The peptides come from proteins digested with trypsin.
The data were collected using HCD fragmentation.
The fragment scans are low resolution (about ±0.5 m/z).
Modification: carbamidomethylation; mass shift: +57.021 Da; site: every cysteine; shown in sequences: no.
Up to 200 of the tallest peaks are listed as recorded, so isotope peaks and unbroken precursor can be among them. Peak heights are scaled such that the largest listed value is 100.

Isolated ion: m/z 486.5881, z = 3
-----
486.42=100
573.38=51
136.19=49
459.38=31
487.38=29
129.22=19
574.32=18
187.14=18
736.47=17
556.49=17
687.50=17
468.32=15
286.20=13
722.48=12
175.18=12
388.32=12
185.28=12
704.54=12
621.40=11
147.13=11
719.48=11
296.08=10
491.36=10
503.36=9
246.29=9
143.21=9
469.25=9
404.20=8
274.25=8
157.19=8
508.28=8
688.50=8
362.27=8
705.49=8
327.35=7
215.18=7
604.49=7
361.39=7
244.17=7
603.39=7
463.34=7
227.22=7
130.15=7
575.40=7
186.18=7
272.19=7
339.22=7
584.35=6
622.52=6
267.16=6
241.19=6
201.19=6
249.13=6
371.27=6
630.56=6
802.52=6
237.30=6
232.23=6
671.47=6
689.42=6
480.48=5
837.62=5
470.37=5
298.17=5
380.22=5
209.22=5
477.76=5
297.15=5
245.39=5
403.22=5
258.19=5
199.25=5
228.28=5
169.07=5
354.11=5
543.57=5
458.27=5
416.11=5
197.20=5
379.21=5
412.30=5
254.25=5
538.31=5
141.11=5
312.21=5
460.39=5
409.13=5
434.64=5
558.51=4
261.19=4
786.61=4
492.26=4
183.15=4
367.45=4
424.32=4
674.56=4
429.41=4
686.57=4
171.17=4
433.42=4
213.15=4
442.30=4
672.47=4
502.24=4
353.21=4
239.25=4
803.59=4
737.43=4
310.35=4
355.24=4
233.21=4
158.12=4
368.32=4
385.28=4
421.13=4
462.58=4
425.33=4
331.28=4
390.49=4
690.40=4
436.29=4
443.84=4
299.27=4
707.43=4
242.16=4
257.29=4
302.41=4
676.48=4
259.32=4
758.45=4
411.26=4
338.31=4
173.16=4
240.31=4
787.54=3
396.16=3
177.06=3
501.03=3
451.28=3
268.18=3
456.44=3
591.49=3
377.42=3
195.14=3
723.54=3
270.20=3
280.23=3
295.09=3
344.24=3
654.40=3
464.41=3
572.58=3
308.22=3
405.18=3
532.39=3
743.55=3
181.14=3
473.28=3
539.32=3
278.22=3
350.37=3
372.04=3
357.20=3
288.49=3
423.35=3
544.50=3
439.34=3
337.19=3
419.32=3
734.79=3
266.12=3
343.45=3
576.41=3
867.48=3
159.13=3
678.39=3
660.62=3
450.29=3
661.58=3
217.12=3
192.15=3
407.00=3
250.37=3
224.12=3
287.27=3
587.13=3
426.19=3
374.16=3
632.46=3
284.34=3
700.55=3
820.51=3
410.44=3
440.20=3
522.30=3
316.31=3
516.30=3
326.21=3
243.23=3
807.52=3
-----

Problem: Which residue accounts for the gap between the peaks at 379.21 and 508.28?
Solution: The spacing comes out at 129.07. That corresponds to glutamate (E), residue mass 129.04.

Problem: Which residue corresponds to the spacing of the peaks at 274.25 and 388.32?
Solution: The two peaks differ by 114.07; this matches asparagine (N), residue mass 114.04.

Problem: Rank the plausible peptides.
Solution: QLHELTYNANVR
Conf.: 99%

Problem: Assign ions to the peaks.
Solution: 136.19 is imm Y, 157.19 is y1-H2O, 175.18 is y1, 274.25 is y2, 371.27 is y3-NH3, 379.21 is b3, 388.32 is y3, 442.30 is y4-NH3, 459.38 is y4, 460.39 is y4 M+1, 491.36 is b4-NH3 or b8-H2O²⁺, 508.28 is b4, 573.38 is y5, 574.32 is y5 M+1, 603.39 is b5-H2O, 621.40 is b5, 722.48 is b6, 723.54 is b6 M+1, 736.47 is y6, 737.43 is y6 M+1

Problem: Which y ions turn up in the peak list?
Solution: y1, y2, y3, y4, y5 and y6.

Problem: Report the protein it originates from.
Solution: Extracellular solute-binding protein, family 5 (DR_1955, Q9RT14), residues 472 to 483.